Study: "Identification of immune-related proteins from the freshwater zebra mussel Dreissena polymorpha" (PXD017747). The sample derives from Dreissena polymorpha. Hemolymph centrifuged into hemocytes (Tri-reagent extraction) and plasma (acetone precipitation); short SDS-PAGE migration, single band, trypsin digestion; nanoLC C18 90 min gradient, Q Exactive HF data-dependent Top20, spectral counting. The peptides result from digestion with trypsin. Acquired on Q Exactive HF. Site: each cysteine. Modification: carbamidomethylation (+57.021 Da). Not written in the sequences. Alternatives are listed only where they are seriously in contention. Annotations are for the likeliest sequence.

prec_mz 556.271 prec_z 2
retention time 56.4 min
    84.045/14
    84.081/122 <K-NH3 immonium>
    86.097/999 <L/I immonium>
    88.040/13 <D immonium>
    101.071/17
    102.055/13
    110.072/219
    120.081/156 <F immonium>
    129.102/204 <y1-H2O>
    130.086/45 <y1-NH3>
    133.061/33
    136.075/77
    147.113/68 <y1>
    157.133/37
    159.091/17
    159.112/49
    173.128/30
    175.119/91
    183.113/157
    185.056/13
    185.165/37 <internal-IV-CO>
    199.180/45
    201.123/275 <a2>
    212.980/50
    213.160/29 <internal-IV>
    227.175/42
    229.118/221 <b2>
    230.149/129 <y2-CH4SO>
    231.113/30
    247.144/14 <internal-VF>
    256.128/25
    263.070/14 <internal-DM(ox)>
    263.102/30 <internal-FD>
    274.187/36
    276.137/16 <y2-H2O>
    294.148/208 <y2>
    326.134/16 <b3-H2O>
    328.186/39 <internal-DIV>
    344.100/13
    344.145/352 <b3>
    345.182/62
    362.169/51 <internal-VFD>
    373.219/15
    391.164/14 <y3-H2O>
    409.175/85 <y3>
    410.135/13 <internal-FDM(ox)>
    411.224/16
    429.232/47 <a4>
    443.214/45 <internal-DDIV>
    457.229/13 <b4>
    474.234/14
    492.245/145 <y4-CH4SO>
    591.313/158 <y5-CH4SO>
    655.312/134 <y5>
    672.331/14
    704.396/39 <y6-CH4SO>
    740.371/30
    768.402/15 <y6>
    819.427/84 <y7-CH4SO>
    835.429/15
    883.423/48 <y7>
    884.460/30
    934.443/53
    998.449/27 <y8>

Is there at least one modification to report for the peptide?
Yes (oxidation on M8).

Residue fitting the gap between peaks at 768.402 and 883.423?
It works out to 115.021, which fits aspartate (D) (residue mass 115.027).

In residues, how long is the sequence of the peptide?
The peptide is 9 residues long.

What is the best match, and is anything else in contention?
1. LDDIVFDM(ox)K, 99%